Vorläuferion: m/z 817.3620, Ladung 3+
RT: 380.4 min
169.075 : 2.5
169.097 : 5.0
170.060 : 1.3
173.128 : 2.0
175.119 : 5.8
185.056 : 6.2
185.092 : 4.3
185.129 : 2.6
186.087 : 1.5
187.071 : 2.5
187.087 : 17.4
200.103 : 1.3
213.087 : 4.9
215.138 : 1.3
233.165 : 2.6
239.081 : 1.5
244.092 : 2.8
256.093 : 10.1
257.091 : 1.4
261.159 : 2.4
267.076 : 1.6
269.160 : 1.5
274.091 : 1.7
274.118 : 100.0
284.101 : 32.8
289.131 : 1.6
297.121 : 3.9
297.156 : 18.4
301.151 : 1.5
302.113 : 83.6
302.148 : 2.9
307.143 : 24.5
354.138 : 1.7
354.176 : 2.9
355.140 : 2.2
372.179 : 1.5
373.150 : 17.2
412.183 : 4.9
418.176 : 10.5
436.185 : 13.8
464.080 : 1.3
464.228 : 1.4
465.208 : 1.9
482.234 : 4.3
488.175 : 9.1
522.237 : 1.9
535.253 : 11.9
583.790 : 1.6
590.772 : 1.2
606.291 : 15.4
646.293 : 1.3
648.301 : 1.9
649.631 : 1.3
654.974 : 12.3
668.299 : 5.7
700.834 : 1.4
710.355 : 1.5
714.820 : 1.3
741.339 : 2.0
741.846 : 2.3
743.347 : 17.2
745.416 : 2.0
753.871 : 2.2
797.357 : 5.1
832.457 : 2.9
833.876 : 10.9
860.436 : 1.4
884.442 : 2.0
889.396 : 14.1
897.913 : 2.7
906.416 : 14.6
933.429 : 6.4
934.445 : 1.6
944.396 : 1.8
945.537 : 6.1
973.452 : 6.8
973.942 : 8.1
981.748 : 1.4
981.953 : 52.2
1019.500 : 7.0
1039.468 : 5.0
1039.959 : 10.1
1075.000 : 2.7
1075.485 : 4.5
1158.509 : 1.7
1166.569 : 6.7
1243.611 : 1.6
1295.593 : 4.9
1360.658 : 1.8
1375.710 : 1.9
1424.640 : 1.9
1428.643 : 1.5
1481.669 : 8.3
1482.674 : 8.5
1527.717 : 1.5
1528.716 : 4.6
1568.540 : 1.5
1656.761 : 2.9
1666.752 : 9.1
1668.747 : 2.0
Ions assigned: y2 +C[Carbamidomethyl]K 307.14; y3 +E 436.19; y4 +V 535.25; y5 +A 606.29; y6 +H 743.35; y6^2 372.18; y7 +Y 906.42; y8 +L 1019.50; y9 +F 1166.57; y9^2 583.79; y10 +E 1295.59; y10^2 648.30; y11 +E 1424.64; y12 +G 1481.67; y12^2 741.34; y14 +GQ 1666.75; y14^2 833.88; y15^2 +Q 897.91; y16^2 +A 933.43; y17^2 +P 981.95; y18^2 +D 1039.47; y19^2 +A 1075.00; b2 +DW 302.11; b3 +A 373.15; b4 +D 488.18; y2-H2O 289.13; y3-H2O 418.18; y7-NH3 889.40; y17-NH3^2 973.45; b2-H2O 284.10; b3-H2O 355.14; a2 274.12; internal-PA 169.10; internal-DP-CO 185.09; internal-QG 186.09; internal-AD 187.07; internal-AQ 200.10; internal-DP 213.09; internal-FL-CO 233.17; internal-FL 261.16; internal-PAQ 297.16; internal-PAQG 354.18; internal-DPAQ 412.18; internal-PAQGQ 482.23; y12^2 M+1 741.85; y12 M+1 1482.67
Best hit: DWADPAQGQGEEFLYHAVEC[Carbamidomethyl]K
Match probability: 99%
Next best: nothing close
Molecular formula: C108H152N28O36S | Theoretical neutral mass: 2449.0645 Da | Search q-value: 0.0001 | Observed mass: 2449.064 Da

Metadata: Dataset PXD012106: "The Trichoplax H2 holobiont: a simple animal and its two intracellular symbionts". The biological source of the sample is Trichoplax sp. H2. Conditions of this sample: material: whole animals. Proteins were cut into peptides with trypsin. The mass spectrometer used was Q Exactive, with HCD as the fragmentation method.